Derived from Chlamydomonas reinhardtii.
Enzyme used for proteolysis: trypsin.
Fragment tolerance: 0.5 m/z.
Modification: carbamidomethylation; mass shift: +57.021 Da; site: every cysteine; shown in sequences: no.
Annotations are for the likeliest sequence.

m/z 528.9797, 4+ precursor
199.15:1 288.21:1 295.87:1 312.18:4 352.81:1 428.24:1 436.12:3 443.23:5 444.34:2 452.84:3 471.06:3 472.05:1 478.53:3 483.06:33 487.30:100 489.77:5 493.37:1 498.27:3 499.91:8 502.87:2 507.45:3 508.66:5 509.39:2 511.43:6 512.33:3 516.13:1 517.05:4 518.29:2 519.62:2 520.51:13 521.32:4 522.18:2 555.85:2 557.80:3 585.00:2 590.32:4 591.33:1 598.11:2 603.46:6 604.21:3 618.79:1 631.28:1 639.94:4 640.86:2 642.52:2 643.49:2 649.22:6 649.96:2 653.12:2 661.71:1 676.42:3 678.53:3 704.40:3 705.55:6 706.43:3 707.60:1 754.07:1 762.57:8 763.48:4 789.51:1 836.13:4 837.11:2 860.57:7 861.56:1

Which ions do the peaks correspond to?
ion	m/z
y2 +HR	312.18
y4 +FM	590.32
y5 +N	704.40
y8++ +GFM	520.51
b11++	639.94
b12++ +M	705.55
b13++ +N	762.57
y4 isotope	591.33

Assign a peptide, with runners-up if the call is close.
{"APHHNNHHEGFMNFMHR": "99%"}

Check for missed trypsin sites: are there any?
It has none.

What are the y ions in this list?
y2, y4, y5 and y8.

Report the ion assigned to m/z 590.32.
Assignment for m/z 590.32: y4, i.e. the last 4 residues (FMHR), charge 1+.

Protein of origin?
Catalase (CHLRE_09g417150v5, A8J537), residues 370 to 386; number of other genes with the same peptide: 2.